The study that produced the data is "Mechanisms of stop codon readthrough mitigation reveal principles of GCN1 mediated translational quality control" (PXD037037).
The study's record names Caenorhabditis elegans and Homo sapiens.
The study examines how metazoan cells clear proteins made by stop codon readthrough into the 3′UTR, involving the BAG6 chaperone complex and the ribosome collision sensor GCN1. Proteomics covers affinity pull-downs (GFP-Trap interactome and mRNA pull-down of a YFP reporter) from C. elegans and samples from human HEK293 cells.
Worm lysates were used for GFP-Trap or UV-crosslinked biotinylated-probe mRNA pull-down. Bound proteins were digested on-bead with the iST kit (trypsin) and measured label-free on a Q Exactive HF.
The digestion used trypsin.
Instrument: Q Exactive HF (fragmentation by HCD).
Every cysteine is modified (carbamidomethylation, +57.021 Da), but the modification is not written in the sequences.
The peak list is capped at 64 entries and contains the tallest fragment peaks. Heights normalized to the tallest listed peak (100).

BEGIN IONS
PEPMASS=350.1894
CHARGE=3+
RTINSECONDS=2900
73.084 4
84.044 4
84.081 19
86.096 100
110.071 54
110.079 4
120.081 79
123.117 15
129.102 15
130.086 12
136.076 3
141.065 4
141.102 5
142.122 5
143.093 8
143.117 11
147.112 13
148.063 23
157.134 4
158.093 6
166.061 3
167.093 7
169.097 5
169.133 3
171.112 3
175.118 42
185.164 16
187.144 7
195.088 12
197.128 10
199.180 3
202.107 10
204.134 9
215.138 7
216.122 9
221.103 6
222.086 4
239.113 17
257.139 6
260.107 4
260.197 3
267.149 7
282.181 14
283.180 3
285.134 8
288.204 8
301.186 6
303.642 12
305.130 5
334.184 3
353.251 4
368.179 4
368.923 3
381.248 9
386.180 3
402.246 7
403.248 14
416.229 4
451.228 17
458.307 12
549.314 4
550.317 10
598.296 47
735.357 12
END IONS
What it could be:
1. VLTHFFER [99%]
Modified residues: none
Molecular formula: C50H73N13O12
Bonds covered: 4 of 7
Protein: Xaa-Arg dipeptidase (PM20D2, Q8IYS1)
Protein positions: 61-68
Taxon: Homo sapiens
Precursor neutral mass: 1047.546 Da
Order not shown by the fragments: V1-T3, F6-E7
Assignments:
175.12 y1
451.23 y3
598.30 y4
735.36 y5
368.18 y5^2+
158.09 y1-NH3
185.16 a2
187.14 int(LT-CO)
197.13 int(LT-H2O)
215.14 int(LT)
221.10 int(TH-H2O)
239.11 int(TH)
257.14 int(HF-CO)
285.13 int(HF)
386.18 int(THF)
84.04 E-H2O immonium
86.10 L/I immonium
110.07 H immonium
120.08 F immonium